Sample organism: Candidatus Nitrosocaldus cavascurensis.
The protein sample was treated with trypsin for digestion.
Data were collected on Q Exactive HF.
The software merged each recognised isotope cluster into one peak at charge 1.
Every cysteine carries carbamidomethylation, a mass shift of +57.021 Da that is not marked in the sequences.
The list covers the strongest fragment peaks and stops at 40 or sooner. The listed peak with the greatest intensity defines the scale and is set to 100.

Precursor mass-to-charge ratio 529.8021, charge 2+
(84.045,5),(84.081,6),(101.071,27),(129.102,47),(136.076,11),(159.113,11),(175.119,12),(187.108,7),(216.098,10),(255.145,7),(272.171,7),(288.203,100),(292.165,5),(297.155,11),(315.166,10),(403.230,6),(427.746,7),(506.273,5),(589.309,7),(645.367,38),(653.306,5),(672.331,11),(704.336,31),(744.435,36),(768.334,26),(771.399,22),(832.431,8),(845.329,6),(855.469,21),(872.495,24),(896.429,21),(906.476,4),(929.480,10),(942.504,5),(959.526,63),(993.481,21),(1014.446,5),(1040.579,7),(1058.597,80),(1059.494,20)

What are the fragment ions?
  84.05 immonium Q-NH3
  84.08 immonium K-NH3
  101.07 immonium Q
  159.11 a2
  175.12 y1
  187.11 b2
  216.10 int. SQ
  288.20 y2
  297.16 b3-H2O
  315.17 b3
  403.23 y3
  427.75 y7-H2O^2
  645.37 y5
  744.44 y6
  771.40 b7
  855.47 y7-NH3
  872.50 y7
  942.50 y8-NH3
  959.53 y8
  1058.60 parent

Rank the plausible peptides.
VSQVNKDLR (confidence 99%)